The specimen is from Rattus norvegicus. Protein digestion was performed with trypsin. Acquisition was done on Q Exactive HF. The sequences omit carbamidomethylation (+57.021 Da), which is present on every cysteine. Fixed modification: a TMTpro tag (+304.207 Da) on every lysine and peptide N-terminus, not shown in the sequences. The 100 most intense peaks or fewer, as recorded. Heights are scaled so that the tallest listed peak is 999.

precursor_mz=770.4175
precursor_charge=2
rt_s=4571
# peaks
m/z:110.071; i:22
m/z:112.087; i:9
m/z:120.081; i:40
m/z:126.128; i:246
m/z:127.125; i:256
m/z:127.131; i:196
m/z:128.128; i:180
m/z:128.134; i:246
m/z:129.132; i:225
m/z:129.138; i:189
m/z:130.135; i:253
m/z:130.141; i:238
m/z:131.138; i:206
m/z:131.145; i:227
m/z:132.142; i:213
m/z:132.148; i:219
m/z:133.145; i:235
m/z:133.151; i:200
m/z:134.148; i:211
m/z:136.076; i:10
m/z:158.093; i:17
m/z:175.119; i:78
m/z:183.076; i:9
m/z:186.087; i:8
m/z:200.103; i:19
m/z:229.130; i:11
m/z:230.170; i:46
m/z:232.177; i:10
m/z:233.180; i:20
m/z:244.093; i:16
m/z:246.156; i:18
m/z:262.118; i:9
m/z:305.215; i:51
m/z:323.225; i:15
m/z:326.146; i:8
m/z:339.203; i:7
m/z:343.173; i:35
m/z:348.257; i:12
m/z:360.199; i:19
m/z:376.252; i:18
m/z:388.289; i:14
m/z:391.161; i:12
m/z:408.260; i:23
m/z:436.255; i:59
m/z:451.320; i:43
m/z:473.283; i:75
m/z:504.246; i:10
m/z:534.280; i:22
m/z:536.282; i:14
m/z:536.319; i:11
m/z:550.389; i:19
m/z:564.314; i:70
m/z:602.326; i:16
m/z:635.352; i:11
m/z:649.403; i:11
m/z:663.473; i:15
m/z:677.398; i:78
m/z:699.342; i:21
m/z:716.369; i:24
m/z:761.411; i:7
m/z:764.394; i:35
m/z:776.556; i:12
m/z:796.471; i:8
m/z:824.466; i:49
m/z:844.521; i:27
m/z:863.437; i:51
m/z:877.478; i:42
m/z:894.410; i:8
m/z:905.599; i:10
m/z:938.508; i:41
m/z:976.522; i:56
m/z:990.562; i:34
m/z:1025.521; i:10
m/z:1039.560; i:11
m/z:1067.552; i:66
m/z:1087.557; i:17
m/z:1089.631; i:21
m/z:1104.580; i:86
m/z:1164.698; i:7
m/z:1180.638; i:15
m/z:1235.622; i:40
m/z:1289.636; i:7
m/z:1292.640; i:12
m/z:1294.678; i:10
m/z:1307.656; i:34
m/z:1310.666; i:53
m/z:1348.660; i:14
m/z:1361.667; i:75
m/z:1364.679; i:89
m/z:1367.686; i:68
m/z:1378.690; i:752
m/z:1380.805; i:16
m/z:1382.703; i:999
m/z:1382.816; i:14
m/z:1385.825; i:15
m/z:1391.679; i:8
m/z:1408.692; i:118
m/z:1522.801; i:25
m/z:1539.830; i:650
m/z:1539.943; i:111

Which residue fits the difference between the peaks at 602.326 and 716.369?
gap=114.043; residue=asparagine (N); residue mass=114.043

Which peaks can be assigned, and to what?
175.12 (y1 +R); 246.16 (y2 +A); 360.20 (y3 +N); 473.28 (y4 +I); 602.33 (y5 +E); 716.37 (y6 +N); 863.44 (y7 +F); 976.52 (y8 +L); 1104.58 (y9 +Q); 436.26 (b1 +M); 564.31 (b2 +Q); 677.40 (b3 +L); 824.47 (b4 +F); 938.51 (b5 +N); 1067.55 (b6 +E); 1180.64 (b7 +I); 1294.68 (b8 +N); 158.09 (y1-NH3); 229.13 (y2-NH3); 343.17 (y3-NH3); 699.34 (y6-NH3); 1087.56 (y9-NH3); 408.26 (a1); 536.32 (a2); 649.40 (a3); 796.47 (a4); 1039.56 (a6); 761.41 (prec-H2O++); 1539.83 (prec); 391.16 (FNE internal); 504.25 (LFNE internal); 112.09 (imm R-NH3); 120.08 (imm F); 305.22 (tag ion); 126.13 (tag reporter); 127.13 (tag reporter); 127.13 (tag reporter); 128.13 (tag reporter); 128.13 (tag reporter); 129.13 (tag reporter); 129.14 (tag reporter); 130.14 (tag reporter); 130.14 (tag reporter); 131.14 (tag reporter); 131.15 (tag reporter); 132.14 (tag reporter); 132.15 (tag reporter); 133.15 (tag reporter); 133.15 (tag reporter); 134.15 (tag reporter)

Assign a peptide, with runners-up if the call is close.
MQLFNEINAR (prob. 99%)

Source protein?
Plasma membrane calcium-transporting ATPase 2 (Atp2b2, P11506), residues 1005 to 1014; it is shared, with other genes numbering 2.

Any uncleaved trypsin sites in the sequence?
No site was missed.

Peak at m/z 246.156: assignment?
m/z 246.156 represents y2, namely the last 2 residues (AR), charge 1+.

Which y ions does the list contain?
y1, y2, y3, y4, y5, y6, y7, y8 and y9.